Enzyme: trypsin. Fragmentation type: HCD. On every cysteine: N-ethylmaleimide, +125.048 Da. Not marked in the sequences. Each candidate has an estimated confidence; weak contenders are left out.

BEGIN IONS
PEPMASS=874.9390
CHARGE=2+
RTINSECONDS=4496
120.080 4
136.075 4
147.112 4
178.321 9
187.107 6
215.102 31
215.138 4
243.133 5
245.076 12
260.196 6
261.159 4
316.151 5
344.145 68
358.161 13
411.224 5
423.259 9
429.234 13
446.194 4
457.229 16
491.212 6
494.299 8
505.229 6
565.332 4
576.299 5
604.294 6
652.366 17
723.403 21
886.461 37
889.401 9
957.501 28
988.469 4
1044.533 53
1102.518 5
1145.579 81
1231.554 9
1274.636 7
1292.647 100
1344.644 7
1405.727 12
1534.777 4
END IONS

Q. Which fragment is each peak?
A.
m/z 120.08: imm(F)
m/z 136.08: imm(Y)
m/z 147.11: y_1
m/z 187.11: a_2
m/z 215.10: b_2
m/z 215.14: internal EI-28
m/z 243.13: internal EI
m/z 245.08: internal DE
m/z 260.20: y_2
m/z 261.16: internal IF
m/z 316.15: a_3
m/z 344.15: b_3
m/z 358.16: internal DEI
m/z 423.26: y_3
m/z 429.23: a_4
m/z 457.23: b_4
m/z 494.30: y_4
m/z 505.23: internal DEIF
m/z 565.33: y_5
m/z 576.30: a_5
m/z 604.29: b_5
m/z 652.37: y_6
m/z 723.40: y_7
m/z 886.46: y_8
m/z 957.50: y_9
m/z 1044.53: y_10
m/z 1145.58: y_11
m/z 1274.64: y_12-18
m/z 1292.65: y_12
m/z 1405.73: y_13
m/z 1534.78: y_14

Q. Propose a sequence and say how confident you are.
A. VDEIFTSAYASAAYLK
Chance of being right: 99%
Also possible: none close

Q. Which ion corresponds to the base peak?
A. The peak at m/z 1292.647 belongs to y_12, i.e. the last 12 residues (FTSAYASAAYLK), charge 1+.

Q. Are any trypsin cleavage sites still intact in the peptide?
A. The peptide contains none.

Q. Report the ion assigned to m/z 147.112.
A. Assignment for m/z 147.112: y_1, i.e. the last residue (K), charge 1+.